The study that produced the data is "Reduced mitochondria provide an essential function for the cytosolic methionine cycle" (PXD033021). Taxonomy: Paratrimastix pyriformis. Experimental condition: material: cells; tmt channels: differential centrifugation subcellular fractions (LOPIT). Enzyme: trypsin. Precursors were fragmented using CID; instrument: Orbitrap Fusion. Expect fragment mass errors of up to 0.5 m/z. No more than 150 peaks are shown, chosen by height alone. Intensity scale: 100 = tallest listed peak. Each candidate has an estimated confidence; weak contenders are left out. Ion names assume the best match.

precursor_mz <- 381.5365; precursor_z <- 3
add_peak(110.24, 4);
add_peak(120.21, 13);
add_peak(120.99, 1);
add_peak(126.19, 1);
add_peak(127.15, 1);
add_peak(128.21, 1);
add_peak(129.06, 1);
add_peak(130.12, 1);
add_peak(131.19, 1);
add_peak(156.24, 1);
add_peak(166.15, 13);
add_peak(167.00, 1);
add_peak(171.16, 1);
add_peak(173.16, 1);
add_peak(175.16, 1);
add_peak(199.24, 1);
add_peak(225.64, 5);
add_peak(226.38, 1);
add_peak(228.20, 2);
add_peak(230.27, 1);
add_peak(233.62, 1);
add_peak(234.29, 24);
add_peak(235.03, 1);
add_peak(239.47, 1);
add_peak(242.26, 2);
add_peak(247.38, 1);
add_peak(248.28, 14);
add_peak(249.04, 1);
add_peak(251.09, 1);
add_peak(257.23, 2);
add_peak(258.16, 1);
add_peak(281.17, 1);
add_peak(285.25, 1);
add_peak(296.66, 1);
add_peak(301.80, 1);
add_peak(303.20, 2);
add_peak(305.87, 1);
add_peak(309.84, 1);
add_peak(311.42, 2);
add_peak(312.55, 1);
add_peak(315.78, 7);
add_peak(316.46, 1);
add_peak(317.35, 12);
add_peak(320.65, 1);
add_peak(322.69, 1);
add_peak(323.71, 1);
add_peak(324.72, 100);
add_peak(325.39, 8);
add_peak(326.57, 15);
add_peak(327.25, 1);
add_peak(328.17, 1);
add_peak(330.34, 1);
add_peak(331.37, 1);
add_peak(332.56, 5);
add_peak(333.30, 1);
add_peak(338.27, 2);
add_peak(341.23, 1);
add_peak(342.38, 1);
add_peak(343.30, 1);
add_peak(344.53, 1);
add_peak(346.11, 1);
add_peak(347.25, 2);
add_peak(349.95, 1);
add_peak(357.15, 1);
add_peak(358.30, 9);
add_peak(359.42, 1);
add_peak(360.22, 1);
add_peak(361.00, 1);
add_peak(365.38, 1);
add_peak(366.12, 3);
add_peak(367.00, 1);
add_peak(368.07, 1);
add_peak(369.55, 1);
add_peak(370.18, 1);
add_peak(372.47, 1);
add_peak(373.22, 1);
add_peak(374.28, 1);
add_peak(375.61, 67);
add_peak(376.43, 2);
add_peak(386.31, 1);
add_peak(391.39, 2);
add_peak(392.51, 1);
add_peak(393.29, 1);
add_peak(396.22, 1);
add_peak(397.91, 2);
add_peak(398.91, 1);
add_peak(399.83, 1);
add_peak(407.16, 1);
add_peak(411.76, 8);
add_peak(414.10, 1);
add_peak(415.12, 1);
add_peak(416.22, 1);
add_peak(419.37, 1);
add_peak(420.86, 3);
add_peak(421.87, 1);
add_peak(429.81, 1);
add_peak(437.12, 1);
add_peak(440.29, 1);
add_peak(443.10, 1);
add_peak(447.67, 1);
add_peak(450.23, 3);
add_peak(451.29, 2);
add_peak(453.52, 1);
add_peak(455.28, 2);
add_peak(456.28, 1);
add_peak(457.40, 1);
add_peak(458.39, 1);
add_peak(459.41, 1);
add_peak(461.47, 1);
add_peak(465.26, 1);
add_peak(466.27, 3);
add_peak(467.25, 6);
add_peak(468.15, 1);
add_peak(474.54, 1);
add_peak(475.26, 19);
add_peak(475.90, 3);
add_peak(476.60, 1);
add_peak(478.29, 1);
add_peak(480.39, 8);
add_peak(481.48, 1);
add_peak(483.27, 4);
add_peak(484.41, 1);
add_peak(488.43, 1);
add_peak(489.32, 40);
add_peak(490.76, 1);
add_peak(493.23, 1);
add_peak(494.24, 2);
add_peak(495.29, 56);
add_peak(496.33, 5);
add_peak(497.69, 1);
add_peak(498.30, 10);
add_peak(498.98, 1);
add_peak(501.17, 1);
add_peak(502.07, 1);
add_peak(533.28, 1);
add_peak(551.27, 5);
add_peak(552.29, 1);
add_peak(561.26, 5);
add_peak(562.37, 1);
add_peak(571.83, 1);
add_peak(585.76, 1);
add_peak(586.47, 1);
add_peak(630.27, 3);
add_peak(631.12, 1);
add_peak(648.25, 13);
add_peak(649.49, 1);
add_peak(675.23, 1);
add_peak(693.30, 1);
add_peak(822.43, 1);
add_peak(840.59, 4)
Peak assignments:
166.15 y1
303.20 y2
450.23 y3
225.64 y3^2
551.27 y4
648.25 y5
324.72 y5^2
358.30 b1
495.29 b2
248.28 b2^2
840.59 b5
420.86 b5^2
489.32 b6^2
326.57 b6^3
630.27 y5-H2O
315.78 y5-H2O^2
338.27 b4-H2O^2
411.76 b5-H2O^2
480.39 b6-H2O^2
467.25 a2
375.61 p-H2O^3
110.24 imm. H
120.21 imm. F
359.42 b1 13C
496.33 b2 13C
552.29 y4 13C
631.12 y5-H2O 13C
Proposed peptide: (tmt)-QHPTFHF (0.99)
Theoretical neutral mass: 1141.5872 Da; Precursor error: +0.4 ppm; Bond coverage: 6 of 6; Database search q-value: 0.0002; Species: Paratrimastix pyriformis; Order taken from the database: none